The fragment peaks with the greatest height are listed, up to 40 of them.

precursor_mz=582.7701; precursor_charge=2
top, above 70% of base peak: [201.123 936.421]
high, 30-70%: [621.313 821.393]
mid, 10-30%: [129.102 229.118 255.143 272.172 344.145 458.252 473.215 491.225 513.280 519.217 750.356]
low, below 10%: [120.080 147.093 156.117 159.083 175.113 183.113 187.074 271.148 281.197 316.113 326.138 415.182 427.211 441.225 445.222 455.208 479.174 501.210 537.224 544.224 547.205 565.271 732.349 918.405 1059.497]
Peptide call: DLDAEYWPR
Est. probability: 99%
Chemical formula: C53H73N13O17
Mass error: +0.8 ppm
Neutral mass: 1163.526 Da
Residues the ladder does not order: D1-L2, P8-R9
Peak annotations: 201.123 a2, 936.421 y7, 821.393 y6, 621.313 y4, 750.356 y5, 229.118 b2, 272.172 y2, 344.145 b3, 458.252 y3, 255.143 y2-NH3, 918.405 y7-H2O, 316.113 DAE internal, 732.349 y5-H2O, 441.225 y3-NH3, 415.182 b4, 479.174 DAEY internal, 326.138 b3-H2O, 544.224 b5

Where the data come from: Enzyme used for proteolysis: trypsin.